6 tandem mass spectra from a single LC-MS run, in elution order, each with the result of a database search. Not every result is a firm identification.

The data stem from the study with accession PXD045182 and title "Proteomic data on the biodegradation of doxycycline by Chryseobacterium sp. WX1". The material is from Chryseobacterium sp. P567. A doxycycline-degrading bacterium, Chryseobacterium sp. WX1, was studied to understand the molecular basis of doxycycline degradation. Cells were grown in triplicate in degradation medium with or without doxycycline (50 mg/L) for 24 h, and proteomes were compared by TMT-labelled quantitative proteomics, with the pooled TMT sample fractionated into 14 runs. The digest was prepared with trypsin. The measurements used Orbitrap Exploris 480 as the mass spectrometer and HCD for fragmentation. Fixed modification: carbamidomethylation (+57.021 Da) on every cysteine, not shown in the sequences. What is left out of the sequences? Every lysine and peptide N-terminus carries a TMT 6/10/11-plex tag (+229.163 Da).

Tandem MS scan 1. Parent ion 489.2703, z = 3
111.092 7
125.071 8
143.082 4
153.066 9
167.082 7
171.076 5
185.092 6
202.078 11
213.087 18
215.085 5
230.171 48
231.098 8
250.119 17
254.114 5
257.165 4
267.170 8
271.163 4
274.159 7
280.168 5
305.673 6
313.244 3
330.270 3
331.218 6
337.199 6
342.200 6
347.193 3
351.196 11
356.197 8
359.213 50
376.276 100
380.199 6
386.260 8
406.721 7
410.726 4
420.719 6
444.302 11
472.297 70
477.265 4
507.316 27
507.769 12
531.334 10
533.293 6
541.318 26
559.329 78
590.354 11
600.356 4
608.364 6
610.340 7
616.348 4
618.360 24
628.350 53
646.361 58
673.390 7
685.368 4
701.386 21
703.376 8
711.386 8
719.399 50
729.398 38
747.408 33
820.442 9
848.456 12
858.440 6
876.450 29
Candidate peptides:
  ELSSTET[Dehydrated]MK (prob. 75%)
  ELSSTE[Dehydrated]TMK (prob. 10%)
Localization is not certain.
Labelled peaks for the first candidate:
mz,ion
185.09,internal ET[Dehydrated]-CO
213.09,internal ET[Dehydrated]
215.09,internal T[Dehydrated]M
230.17,cleaved tag
231.10,internal TE
331.22,a1
351.20,y4-H2O^2
359.21,b1
376.28,y1
410.73,y5^2
444.30,a2
472.30,b2
507.32,y2
531.33,a3
541.32,b3-H2O
559.33,b3
590.35,y3
628.35,b4-H2O
646.36,b4
701.39,y4-H2O
719.40,y4
729.40,b5-H2O
747.41,b5
820.44,y5
848.46,a6
858.44,b6-H2O
876.45,b6

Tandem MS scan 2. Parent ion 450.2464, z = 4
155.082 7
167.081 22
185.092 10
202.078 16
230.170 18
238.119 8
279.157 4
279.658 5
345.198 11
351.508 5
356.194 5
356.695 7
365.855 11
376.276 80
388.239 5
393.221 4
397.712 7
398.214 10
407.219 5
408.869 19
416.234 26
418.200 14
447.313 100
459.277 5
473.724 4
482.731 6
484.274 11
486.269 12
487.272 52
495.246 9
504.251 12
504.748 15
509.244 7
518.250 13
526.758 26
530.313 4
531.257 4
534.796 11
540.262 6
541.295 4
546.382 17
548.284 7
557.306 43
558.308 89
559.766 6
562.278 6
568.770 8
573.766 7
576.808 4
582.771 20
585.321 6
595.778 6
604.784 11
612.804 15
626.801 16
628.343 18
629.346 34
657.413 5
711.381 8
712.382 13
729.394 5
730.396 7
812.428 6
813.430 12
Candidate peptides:
  DAAAATTAAGAEVAK + a sodium ion in place of a proton (+21.982 Da) (site open) (prob. 90%)
Labelled peaks:
mz,ion
230.17,cleaved tag
345.20,b1
376.28,y1
388.24,a2
416.23,b2
447.31,y2
459.28,a3
484.27,y8^2
487.27,b3
530.31,a4
534.80,y9^2
546.38,y3
558.31,b4
576.81,y10-NH3^2
585.32,y10^2
629.35,b5
712.38,b6-H2O
730.40,b6
813.43,b7-H2O

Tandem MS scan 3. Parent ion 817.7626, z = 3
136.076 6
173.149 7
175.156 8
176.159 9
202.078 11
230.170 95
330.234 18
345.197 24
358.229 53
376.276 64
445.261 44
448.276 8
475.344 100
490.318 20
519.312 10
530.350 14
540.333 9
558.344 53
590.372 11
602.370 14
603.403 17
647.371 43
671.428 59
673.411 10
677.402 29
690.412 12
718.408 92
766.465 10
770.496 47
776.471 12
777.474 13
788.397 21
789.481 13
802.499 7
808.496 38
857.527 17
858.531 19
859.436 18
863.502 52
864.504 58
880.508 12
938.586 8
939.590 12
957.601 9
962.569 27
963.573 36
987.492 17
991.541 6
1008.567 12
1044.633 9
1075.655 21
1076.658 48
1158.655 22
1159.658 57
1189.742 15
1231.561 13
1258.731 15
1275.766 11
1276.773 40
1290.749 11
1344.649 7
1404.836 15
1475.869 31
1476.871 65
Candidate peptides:
  LDNSEAQN[Deamidated]ELVQNYLNK (prob. 85%)
  anything else (prob. 15%)
Elemental formula: C100[13C]8H173N25[15N]2O37; Explained intensity: 19%
Labelled peaks:
mz,ion
136.08,Y immonium
230.17,cleaved tag
376.28,y1
490.32,y2
603.40,y3
766.47,y4
788.40,b5
859.44,b6
880.51,y5
987.49,b7
991.54,y6-NH3
1008.57,y6
1231.56,b9
1344.65,b10

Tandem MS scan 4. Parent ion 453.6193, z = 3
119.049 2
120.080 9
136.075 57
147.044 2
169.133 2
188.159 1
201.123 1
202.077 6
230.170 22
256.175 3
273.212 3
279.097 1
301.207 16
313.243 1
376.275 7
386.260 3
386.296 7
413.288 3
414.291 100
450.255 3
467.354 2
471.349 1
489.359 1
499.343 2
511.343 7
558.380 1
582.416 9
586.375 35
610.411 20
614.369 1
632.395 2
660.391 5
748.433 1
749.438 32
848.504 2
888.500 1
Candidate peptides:
  ALPVYD[Dehydrated]LK (prob. 85%)
  anything else (prob. 15%)
Elemental formula: C60[13C]8H109N11[15N]2O15; Explained intensity: 86%
Labelled peaks:
mz,ion
136.08,Y immonium
230.17,cleaved tag
273.21,a1
301.21,b1
376.28,y1
386.30,a2
414.29,b2
471.35,y2-H2O
489.36,y2
511.34,b3
582.42,a4
586.38,y3
610.41,b4
749.44,y4
848.50,y5

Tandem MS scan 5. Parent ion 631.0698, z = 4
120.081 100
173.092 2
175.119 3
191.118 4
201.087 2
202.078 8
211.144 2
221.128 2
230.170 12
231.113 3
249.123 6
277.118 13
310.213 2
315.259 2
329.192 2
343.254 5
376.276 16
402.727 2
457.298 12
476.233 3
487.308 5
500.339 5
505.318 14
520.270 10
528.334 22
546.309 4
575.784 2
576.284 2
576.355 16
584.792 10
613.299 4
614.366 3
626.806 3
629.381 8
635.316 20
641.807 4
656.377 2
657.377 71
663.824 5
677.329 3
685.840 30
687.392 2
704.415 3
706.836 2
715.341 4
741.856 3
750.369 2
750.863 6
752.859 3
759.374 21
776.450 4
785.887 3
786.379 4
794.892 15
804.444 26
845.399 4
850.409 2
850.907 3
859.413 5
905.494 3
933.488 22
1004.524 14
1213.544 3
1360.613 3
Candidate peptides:
  INAEFEAFTTEANQQAEK and a sodium ion in place of a proton (+21.982 Da), position not fixed by the fragments (prob. 90%)
Labelled peaks:
mz,ion
120.08,F immonium
173.09,internal AE-CO
201.09,internal AE
221.13,internal FT-CO
230.17,cleaved tag
231.11,internal FT-H2O
249.12,internal FT
277.12,internal EF
315.26,a1
343.25,b1
376.28,y1
457.30,b2
487.31,y2-H2O
500.34,a3
505.32,y2
528.33,b3
575.78,y8-H2O^2
576.28,y8-NH3^2
576.36,y3
584.79,y8^2
629.38,a4
635.32,y9^2
657.38,b4
677.33,y10-NH3^2
685.84,y10^2
687.39,y4-NH3
704.42,y4
750.37,y11-H2O^2
750.86,y11-NH3^2
759.37,y11^2
776.45,a5
785.89,y12-H2O^2
786.38,y12-NH3^2
794.89,y12^2
804.44,b5
850.41,y13-H2O^2
850.91,y13-NH3^2
859.41,y13^2
905.49,a6
933.49,b6
1004.52,b7

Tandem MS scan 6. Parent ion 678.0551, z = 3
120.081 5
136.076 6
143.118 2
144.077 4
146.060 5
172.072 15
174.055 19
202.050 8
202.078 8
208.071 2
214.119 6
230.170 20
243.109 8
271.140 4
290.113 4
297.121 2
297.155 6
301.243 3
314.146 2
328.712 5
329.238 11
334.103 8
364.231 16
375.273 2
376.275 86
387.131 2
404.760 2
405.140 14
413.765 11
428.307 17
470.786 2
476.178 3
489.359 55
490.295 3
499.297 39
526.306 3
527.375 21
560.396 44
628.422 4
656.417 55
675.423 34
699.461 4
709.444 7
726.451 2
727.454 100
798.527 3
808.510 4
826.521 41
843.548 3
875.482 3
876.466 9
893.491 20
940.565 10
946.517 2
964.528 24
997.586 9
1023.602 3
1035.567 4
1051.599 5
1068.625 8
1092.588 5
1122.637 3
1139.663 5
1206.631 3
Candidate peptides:
  VVVEAVNGAAW[Dioxidation]DALK (prob. 90%)
Elemental formula: C86[13C]8H152N20[15N]2O27; Explained intensity: 81%
Labelled peaks:
mz,ion
144.08,internal NG-CO
172.07,internal NG
214.12,internal VN
230.17,cleaved tag
243.11,internal NGA
271.14,internal VNG
290.11,internal AW[Dioxidation]
301.24,a1
314.15,internal NGAA
329.24,b1
334.10,internal W[Dioxidation]D
376.28,y1
405.14,internal AW[Dioxidation]D
428.31,b2
476.18,internal AAW[Dioxidation]D
489.36,y2
527.38,b3
560.40,y3
628.42,a4
656.42,b4
675.42,y4
699.46,a5
709.44,b5-H2O
727.45,b5
798.53,a6
808.51,b6-H2O
826.52,b6
875.48,y5-H2O
876.47,y5-NH3
893.49,y5
940.57,b7
946.52,y6-H2O
964.53,y6
997.59,b8
1035.57,y7
1051.60,b9-NH3
1068.63,b9
1092.59,y8
1122.64,b10-NH3
1139.66,b10
1206.63,y9